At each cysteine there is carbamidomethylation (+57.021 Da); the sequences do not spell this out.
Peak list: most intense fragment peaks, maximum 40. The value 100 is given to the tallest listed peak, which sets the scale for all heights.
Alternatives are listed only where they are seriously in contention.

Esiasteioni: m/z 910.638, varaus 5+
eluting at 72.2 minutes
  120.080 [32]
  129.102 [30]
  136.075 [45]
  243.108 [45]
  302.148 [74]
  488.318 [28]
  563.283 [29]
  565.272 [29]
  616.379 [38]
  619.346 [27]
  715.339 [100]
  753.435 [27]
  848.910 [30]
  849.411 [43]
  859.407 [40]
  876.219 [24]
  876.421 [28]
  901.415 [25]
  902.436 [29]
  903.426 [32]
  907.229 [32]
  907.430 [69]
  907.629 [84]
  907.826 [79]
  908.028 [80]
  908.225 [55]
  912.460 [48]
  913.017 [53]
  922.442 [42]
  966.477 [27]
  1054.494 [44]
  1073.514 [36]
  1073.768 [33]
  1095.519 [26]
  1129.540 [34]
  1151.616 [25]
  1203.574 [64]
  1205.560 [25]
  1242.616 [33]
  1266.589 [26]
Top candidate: (+42.01)-MSPLRPQNYLFGCELKADKDYHFKVDNDENEHQLSLR
Confidence in the match: 0.90
Other possibilities: none close
Modifications: acetylation on the N-terminus
Molecular formula: C199H302N56O63S2
Calculated mass: 4548.1591 Da
Bonds covered: 10 of 36
Protein match: Nucleophosmin (NPM1, P06748)
Species: Homo sapiens
Precursor neutral mass: 4548.154 Da
Order not fixed by the main ion series: M1-N8, F11-D20, Y21-H22, K24-D28, E29-E31, L34-R37
Matched peaks: 120.080 -> immonium F, 136.075 -> immonium Y, 488.318 -> y4, 563.283 -> y9^2+, 565.272 -> b9^2+, 616.379 -> y5, 715.339 -> y17^3+, 753.435 -> y6, 848.910 -> y14^2+, 849.411 -> y14^2+ isotope, 907.229 -> prec-NH3^5+, 907.430 -> prec-NH3^5+ isotope, 907.629 -> prec-NH3^5+ 2nd isotope, 907.826 -> prec-NH3^5+ 3rd isotope, 922.442 -> y15^2+, 966.477 -> b8, 1073.514 -> b18-NH3^2+, 1129.540 -> b9, 1203.574 -> b20^2+, 1242.616 -> b10

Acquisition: Taxon: Homo sapiens. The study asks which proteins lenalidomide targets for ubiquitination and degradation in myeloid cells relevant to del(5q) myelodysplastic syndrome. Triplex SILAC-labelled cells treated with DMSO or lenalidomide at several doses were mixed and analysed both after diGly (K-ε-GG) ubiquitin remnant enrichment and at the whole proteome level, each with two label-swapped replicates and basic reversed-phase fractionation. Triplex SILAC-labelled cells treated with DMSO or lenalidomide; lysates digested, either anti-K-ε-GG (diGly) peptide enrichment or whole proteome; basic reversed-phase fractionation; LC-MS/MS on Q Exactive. Sample details: extract: whole proteome; method: triplex SILAC (light/medium/heavy), basic reversed-phase fractionation, Q Exactive; silac mix: light lenalidomide 1 uM, medium lenalidomide 10 uM, heavy DMSO; fraction: 18. For these spectra the fragmentation method was HCD.